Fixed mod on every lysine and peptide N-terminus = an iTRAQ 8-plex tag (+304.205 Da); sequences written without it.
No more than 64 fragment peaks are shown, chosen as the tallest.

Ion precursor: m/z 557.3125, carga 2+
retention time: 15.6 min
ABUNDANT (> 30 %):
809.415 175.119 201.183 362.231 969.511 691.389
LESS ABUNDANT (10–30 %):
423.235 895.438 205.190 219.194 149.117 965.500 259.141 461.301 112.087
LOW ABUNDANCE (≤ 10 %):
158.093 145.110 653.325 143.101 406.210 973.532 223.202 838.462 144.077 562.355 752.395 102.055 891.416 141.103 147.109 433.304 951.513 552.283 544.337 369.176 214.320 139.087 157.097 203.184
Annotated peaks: 175.119 y1 +R, 423.235 y3 +FT, 552.283 y4 +E, 653.325 y5 +T, 752.395 y6 +V, 362.231 b1 +G, 461.301 b2 +V, 562.355 b3 +T, 691.389 b4 +E, 838.462 b5 +F, 158.093 y1-NH3, 259.141 y2-NH3, 406.210 y3-NH3, 544.337 b3-H2O, 433.304 a2, 102.055 immonium E, 112.087 immonium R-NH3
Candidates, best first: {"GVTEFTR": "almost certain, 99%"}
Modifications: only the fixed ones; Molecular formula: C42[13C]7H80N13[15N]O15; Calculated mass: 1112.6133 Da; Error: -2.5 ppm; Backbone bonds with an ion: 6 of 6; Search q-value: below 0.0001; Order taken from the database: none

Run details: The sample is from Acanthochromis polyacanthus. Conditions of this sample: material: whole brain; time: juvenile, 5 weeks old; extract: protein, tryptic peptides, SCX fractionated; mixed channels: control and elevated CO2 (short-term, long-term, inter-generational) for sensitive and tolerant parental phenotypes. The protease here was trypsin. Instrument used: Q Exactive HF.